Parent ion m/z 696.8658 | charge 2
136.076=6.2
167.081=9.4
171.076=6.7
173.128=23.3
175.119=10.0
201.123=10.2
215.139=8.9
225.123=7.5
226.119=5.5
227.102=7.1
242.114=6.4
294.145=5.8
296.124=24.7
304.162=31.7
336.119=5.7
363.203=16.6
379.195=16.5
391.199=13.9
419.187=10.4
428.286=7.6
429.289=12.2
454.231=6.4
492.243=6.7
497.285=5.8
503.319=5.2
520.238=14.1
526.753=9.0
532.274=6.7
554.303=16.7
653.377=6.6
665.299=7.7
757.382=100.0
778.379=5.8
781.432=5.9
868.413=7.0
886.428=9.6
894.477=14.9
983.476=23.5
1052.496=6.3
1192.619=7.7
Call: not identified
Measured neutral mass: 1391.717 Da

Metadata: In terms of species, the sample is from Bos taurus. Recorded for this sample: strain: Holstein; material: rumen epithelium. Cleavage enzyme: trypsin. Setup: Q Exactive HF, HCD.